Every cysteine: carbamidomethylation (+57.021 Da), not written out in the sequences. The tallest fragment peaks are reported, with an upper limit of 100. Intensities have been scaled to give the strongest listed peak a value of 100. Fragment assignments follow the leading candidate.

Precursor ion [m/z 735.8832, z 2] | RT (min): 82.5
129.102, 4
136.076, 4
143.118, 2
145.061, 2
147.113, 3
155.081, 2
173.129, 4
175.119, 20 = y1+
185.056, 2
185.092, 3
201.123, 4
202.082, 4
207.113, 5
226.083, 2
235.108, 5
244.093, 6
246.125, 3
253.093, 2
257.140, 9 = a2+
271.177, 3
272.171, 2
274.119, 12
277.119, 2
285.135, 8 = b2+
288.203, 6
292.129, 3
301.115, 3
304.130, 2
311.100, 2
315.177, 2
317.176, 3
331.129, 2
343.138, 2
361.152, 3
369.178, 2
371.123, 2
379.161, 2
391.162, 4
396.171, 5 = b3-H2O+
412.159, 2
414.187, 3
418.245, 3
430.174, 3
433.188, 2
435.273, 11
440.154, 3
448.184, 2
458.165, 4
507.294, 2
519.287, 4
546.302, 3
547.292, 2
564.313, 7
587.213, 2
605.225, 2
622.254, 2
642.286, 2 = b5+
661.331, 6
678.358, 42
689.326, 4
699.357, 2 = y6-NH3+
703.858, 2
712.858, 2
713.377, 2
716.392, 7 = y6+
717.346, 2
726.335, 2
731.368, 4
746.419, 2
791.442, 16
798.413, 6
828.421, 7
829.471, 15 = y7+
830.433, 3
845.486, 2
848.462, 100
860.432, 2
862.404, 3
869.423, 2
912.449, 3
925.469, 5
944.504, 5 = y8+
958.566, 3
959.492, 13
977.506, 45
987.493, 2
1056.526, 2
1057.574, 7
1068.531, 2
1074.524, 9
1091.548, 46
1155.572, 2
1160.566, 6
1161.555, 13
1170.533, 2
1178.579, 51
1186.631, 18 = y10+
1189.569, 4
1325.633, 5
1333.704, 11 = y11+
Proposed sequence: HFEIDLPLTTER, 99%
Elemental formula: C66H103N17O21; Theoretical neutral mass: 1469.7514 Da; Matched intensity: 15%; Cleavages seen: 6 of 11; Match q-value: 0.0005; Observed mass: 1469.752 Da; Order not shown by the fragments: E3-I4, P7-E11
Likely interfering peptide: GSFSNEGINEFLR (2+, m/z 735.36): b2+ = 145.061, y2+ = 288.203, b3+ = 292.129, b4+ = 379.161, y3+ = 435.273, y4+ = 564.313, y5+ = 678.358, y6+ = 791.442, y7+ = 848.462, y8+ = 977.506, y9+ = 1091.548, y10+ = 1178.579

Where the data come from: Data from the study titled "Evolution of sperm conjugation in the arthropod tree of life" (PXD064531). Recorded for this sample: organism: Cuerna striata; material: spermatostyles (pooled from several males); extract: SDS-PAGE gel slice, in-gel tryptic digest; fraction: gel slice 2. For digestion, trypsin was used. Instrument used: Orbitrap Fusion Lumos.